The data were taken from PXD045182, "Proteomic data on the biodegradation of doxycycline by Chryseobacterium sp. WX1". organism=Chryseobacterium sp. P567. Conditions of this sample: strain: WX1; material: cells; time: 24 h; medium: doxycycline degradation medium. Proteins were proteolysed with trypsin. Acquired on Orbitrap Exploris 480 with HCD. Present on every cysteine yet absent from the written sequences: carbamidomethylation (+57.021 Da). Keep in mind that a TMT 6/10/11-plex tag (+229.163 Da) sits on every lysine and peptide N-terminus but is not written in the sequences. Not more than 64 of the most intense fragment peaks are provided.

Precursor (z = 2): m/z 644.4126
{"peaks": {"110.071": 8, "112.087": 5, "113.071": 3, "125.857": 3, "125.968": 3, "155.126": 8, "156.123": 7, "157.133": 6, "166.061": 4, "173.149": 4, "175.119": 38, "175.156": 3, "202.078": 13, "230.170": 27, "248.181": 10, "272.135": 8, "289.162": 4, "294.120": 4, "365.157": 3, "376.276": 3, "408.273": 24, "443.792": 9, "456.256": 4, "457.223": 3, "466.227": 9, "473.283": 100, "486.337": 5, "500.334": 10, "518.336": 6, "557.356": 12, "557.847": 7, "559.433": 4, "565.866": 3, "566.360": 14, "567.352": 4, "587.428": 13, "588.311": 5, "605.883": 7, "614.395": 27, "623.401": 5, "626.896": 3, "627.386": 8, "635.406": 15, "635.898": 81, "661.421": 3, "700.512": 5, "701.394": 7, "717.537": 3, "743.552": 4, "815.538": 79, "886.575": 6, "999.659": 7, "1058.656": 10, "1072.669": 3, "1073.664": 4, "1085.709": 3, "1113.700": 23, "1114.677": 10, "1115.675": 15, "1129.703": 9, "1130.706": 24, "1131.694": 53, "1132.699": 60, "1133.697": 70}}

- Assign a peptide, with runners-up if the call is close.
  KLDALNR - firm

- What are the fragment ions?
  imm(R-NH3) 112.087, y1+ 175.119, tag ion 230.170, y2-NH3+ 272.135, y2+ 289.162, b4++ 443.792, y4-NH3+ 456.256, y4+ 473.283, b5++ 500.334, b6++ 557.356, a1+ 559.433, b1+ 587.428, y5+ 588.311, prec-H2O++ 635.406, prec-NH3++ 635.898, b2+ 700.512, y6+ 701.394, b3+ 815.538, b4+ 886.575, b5+ 999.659, a6+ 1085.709, b6+ 1113.700

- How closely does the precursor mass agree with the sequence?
  The theoretical m/z is 644.4111, which gives an error of +2.4 ppm.